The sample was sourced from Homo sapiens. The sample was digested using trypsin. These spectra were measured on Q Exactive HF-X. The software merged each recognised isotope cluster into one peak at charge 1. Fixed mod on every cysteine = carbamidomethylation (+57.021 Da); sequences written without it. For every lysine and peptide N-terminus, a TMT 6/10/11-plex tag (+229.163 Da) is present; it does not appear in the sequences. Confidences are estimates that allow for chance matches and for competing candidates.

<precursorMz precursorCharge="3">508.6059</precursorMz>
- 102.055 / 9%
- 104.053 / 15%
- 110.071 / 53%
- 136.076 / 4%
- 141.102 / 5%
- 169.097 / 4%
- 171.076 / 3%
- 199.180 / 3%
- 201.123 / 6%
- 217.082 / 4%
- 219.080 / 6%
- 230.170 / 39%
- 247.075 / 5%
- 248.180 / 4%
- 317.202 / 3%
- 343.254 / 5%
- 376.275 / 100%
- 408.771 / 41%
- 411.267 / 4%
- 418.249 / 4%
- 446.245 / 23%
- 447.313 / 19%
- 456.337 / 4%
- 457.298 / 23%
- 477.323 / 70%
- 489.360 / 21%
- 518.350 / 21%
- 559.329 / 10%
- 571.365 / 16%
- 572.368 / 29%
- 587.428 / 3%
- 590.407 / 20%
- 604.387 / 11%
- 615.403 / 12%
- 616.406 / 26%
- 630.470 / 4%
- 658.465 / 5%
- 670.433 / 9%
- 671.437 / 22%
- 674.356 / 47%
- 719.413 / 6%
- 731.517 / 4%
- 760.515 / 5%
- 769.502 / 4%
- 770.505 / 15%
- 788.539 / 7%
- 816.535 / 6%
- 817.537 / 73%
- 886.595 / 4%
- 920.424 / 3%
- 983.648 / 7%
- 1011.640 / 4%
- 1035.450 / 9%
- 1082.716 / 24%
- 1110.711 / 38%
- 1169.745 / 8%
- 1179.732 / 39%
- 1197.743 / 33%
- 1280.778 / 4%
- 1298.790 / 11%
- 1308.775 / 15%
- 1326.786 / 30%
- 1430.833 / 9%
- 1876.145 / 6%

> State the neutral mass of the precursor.
The calculation (m/z − 1.00728) × 3 returns 1522.796 Da.

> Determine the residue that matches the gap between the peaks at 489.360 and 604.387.
The match is aspartate (D): gap 115.027, residue mass 115.027.

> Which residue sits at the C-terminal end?
Lysine, written K.

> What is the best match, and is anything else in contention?
SEIDMN(deam)DIK (99%)

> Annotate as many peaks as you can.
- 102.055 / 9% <immonium E>
- 104.053 / 15% <immonium M>
- 110.071 / 53% <?>
- 136.076 / 4% <?>
- 141.102 / 5% <?>
- 169.097 / 4% <?>
- 171.076 / 3% <?>
- 199.180 / 3% <?>
- 201.123 / 6% <?>
- 217.082 / 4% <?>
- 219.080 / 6% <?>
- 230.170 / 39% <cleaved tag>
- 247.075 / 5% <?>
- 248.180 / 4% <?>
- 317.202 / 3% <b1>
- 343.254 / 5% <?>
- 376.275 / 100% <y1>
- 408.771 / 41% <?>
- 411.267 / 4% <?>
- 418.249 / 4% <a2>
- 446.245 / 23% <b2>
- 447.313 / 19% <?>
- 456.337 / 4% <?>
- 457.298 / 23% <?>
- 477.323 / 70% <?>
- 489.360 / 21% <y2>
- 518.350 / 21% <?>
- 559.329 / 10% <b3>
- 571.365 / 16% <?>
- 572.368 / 29% <?>
- 587.428 / 3% <?>
- 590.407 / 20% <?>
- 604.387 / 11% <y3>
- 615.403 / 12% <?>
- 616.406 / 26% <?>
- 630.470 / 4% <?>
- 658.465 / 5% <?>
- 670.433 / 9% <?>
- 671.437 / 22% <?>
- 674.356 / 47% <b4>
- 719.413 / 6% <y4>
- 731.517 / 4% <?>
- 760.515 / 5% <?>
- 769.502 / 4% <?>
- 770.505 / 15% <?>
- 788.539 / 7% <?>
- 816.535 / 6% <?>
- 817.537 / 73% <?>
- 886.595 / 4% <?>
- 920.424 / 3% <b6>
- 983.648 / 7% <?>
- 1011.640 / 4% <?>
- 1035.450 / 9% <b7>
- 1082.716 / 24% <?>
- 1110.711 / 38% <?>
- 1169.745 / 8% <?>
- 1179.732 / 39% <?>
- 1197.743 / 33% <?>
- 1280.778 / 4% <?>
- 1298.790 / 11% <?>
- 1308.775 / 15% <?>
- 1326.786 / 30% <?>
- 1430.833 / 9% <?>
- 1876.145 / 6% <?>

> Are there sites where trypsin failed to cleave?
Zero.

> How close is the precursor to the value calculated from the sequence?
Calculated m/z: 508.6058; error: +0.3 ppm.

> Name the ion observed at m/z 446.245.
m/z 446.245 is labelled b2, which refers to the first 2 residues (SE), charge 1+.